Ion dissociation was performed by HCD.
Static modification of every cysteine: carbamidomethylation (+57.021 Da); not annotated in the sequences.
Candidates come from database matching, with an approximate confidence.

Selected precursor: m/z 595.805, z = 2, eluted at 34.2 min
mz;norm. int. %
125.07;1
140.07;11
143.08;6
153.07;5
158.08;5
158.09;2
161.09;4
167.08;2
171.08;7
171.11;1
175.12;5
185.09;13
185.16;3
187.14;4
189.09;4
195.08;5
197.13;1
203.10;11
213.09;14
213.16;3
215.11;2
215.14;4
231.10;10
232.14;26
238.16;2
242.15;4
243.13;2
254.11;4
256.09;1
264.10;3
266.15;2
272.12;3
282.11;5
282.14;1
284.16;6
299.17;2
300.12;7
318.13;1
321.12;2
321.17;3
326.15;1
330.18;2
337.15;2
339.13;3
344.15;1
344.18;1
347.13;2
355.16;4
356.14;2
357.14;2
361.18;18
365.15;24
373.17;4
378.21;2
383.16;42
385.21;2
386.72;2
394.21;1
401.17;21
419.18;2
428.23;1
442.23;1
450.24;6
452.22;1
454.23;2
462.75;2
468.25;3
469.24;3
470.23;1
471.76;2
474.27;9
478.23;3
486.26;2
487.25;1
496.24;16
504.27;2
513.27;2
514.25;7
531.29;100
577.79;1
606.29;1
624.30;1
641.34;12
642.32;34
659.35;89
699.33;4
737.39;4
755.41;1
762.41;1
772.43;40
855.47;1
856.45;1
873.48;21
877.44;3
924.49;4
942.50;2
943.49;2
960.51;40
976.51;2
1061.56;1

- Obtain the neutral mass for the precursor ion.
  1189.595 Da, obtained as 2 × (m/z − 1.00728).

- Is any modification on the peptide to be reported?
  None.

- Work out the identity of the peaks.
  158.09 [y1-NH3]; 161.09 [TS-CO internal]; 171.08 [TS-H2O internal]; 171.11 [GL internal]; 175.12 [y1]; 187.14 [TL-CO internal]; 189.09 [TS internal]; 197.13 [TL-H2O internal]; 203.10 [a2]; 213.09 [b2-H2O]; 215.11 [y2-NH3]; 215.14 [TL internal]; 231.10 [b2]; 232.14 [y2]; 242.15 [LQ internal]; 243.13 [LE internal]; 266.15 [y5 2+]; 299.17 [LQG internal]; 300.12 [b3-H2O]; 318.13 [b3]; 321.17 [y6-H2O 2+]; 330.18 [y6 2+]; 344.15 [y3-NH3]; 361.18 [y3]; 378.21 [y7-NH3 2+]; 386.72 [y7 2+]; 401.17 [b4-H2O]; 419.18 [b4]; 471.76 [y9-H2O 2+]; 474.27 [y4]; 513.27 [y5-H2O]; 514.25 [b5-H2O]; 531.29 [y5]; 641.34 [y6-H2O]; 659.35 [y6]; 699.33 [b7-H2O]; 755.41 [y7-NH3]; 772.43 [y7]; 855.47 [y8-H2O]; 856.45 [y8-NH3]; 873.48 [y8]; 942.50 [y9-H2O]; 943.49 [y9-NH3]; 960.51 [y9]; 1061.56 [y10]

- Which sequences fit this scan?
  ETSTLQGLEGR (99%)

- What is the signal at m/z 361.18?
  The identity of the m/z 361.18 peak is y3: the last 3 residues (EGR), charge 1+.

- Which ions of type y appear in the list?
  y1, y2, y3, y4, y5, y6, y7, y8, y9 and y10.

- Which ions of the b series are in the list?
  b2, b3 and b4.

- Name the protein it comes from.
  Centrosomal protein 43 (CEP43, O95684), residues 97 to 107.